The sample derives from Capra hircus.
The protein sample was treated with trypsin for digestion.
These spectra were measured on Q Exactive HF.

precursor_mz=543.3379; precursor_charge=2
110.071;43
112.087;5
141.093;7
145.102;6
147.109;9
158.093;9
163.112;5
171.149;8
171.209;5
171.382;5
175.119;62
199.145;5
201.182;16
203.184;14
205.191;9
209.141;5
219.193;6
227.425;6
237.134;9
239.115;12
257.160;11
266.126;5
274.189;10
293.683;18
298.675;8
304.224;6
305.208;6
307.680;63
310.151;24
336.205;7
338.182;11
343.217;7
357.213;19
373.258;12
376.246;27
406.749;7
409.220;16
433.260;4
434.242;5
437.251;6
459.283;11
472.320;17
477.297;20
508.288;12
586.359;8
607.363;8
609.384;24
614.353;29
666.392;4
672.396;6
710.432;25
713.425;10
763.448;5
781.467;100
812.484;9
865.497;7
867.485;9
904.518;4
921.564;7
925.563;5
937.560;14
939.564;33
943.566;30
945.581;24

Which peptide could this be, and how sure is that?
[iTRAQ8plex]-ATHVVVR 99%

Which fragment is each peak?
175.119 (y1), 110.071 (Imm-H), 614.353 (b3), 376.246 (b1), 710.432 (y6), 609.384 (y5), 477.297 (b2), 357.213 (b4 2+), 472.320 (y4), 373.258 (y3), 459.283 (b2-H2O), 338.182 (THV internal), 257.160 (y2-NH3), 713.425 (b4), 274.189 (y2), 812.484 (b5), 158.093 (y1-NH3), 586.359 (a3), 406.749 (b5 2+), 336.205 (HVV internal), 437.251 (THVV internal), 112.087 (Imm-R-NH3)

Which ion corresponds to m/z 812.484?
Assignment for m/z 812.484: b5, i.e. the first 5 residues (ATHVV), charge 1+.

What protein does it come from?
Dimethylarginine dimethylaminohydrolase 1 (DDAH1, A0A452FZF8), residues 13 to 19; number of other genes with the same peptide: 1.

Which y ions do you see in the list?
y1, y2, y3, y4, y5 and y6.

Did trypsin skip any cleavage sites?
Zero.